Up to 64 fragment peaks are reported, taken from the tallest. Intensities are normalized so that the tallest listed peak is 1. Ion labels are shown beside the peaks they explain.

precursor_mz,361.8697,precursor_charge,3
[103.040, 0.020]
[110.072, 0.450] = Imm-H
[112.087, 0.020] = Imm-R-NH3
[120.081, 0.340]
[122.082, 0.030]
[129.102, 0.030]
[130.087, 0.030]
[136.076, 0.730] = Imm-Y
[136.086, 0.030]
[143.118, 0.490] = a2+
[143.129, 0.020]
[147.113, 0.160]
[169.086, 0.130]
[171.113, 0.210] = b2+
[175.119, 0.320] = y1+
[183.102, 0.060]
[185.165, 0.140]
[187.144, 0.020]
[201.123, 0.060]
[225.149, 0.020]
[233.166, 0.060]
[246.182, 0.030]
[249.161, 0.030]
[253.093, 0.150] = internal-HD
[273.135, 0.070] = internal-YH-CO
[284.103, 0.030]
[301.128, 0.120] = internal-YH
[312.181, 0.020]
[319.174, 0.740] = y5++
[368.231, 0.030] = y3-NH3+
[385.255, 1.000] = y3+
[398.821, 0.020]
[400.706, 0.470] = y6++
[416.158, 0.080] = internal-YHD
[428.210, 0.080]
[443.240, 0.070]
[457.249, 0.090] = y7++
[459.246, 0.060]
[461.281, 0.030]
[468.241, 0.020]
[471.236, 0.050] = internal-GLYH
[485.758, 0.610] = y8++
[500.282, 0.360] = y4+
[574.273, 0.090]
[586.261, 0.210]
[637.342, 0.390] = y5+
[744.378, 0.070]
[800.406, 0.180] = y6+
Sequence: LGLYHDPLR [0.99]
Mods: none; Bond coverage: 7 of 8; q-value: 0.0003; Organism: Mus musculus

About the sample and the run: Species: Mus musculus. Sample details: material: brain. Protease for the digest: trypsin. Measurements were performed with Q Exactive as the instrument.